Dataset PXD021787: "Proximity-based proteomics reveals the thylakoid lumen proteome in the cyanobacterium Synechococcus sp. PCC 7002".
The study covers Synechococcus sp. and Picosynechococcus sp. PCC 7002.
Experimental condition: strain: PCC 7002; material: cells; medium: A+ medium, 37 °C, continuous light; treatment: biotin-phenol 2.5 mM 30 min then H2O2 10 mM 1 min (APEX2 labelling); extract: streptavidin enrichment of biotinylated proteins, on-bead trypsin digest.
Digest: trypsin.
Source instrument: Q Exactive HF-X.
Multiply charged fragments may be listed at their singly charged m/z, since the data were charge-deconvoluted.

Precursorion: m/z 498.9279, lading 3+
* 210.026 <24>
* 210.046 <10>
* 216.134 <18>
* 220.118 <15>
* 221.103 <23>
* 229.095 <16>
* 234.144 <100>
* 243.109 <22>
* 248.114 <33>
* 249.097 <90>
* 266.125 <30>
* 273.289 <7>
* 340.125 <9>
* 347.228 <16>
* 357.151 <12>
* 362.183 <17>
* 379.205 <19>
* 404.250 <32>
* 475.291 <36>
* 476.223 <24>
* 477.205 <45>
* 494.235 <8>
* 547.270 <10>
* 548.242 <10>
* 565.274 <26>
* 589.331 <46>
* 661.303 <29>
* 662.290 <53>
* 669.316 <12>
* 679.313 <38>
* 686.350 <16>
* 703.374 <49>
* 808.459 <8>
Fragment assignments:
y2 +SK	234.144
y3 +I	347.228
y4 +G	404.250
y5 +A	475.291
y6 +N	589.331
y7 +N	703.374
b2 +QH	266.125
b3 +I	379.205
b4 +D	494.235
b5 +A	565.274
b6 +N	679.313
y2-H2O	216.134
y7-NH3	686.350
b2-H2O	248.114
b2-NH3	249.097
b3-NH3	362.183
b4-H2O	476.223
b4-NH3	477.205
b5-NH3	548.242
b6-H2O	661.303
b6-NH3	662.290
int NN	229.095
int NAG	243.109
int NNAG	357.151
First choice: QHIDANLNNAGISK (99%)
Calculated mass: 1493.7587 Da; Error: +2.1 ppm; Measured neutral mass: 1493.762 Da; Residues whose order the peaks leave open: Q1-H2, S13-K14